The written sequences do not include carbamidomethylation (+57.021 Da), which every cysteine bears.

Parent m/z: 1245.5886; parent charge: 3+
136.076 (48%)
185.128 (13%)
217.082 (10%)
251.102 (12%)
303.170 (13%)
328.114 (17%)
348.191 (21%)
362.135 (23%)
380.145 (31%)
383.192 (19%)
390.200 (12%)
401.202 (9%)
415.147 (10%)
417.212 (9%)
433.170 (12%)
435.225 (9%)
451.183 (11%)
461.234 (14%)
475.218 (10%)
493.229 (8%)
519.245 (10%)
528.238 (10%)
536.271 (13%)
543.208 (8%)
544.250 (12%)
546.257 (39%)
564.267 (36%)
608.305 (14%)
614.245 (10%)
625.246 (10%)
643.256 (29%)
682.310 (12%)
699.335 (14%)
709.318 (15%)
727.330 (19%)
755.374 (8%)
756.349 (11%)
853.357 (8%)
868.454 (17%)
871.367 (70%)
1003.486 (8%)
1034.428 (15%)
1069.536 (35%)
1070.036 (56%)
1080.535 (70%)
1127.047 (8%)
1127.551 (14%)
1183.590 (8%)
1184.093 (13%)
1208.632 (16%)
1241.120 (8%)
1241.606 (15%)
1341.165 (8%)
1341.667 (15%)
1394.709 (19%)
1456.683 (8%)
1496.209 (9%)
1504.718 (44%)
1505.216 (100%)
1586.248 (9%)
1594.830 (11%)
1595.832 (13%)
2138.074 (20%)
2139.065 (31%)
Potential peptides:
- LAYSEYPDDSLDLDPSMLDSIWKPDLFFANEK, probability 99%
Mods: none
Formula: C171H248N36O56S
Error: +1.4 ppm
Matched intensity: 77%
Measured neutral mass: 3733.744 Da
Labelled peaks: immonium Y 136.076 | b2 185.128 | int SE 217.082 | int YS 251.102 | int PDD 328.114 | b3 348.191 | int YSE-18 362.135 | int YSE 380.145 | y3 390.200 | int PDDS 415.147 | b4-18 417.212 | b4 435.225 | int AYSE 451.183 | y4 461.234 | a5 536.271 | int YSEY 543.208 | b5-18 546.257 | b5 564.267 | y5 608.305 | int PDDSLD 643.256 | a6 699.335 | b6-18 709.318 | b6 727.330 | y6 755.374 | y7 868.454 | y18^2 1069.536 | y18^2 13C 1070.036 | y9 1080.535 | y19^2 1127.047 | y19^2 13C 1127.551 | y20^2 1183.590 | y20^2 13C 1184.093 | y10 1208.632 | y23^2 1341.165 | y23^2 13C 1341.667 | y11 1394.709 | y26-17^2 1496.209 | y26^2 1504.718 | y26^2 13C 1505.216 | y27^2 1586.248 | y13 1594.830 | y13 13C 1595.832 | y18 2138.074 | y18 13C 2139.065

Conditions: Taxonomy: Homo sapiens. The digestion used trypsin. Ions fragmented via HCD.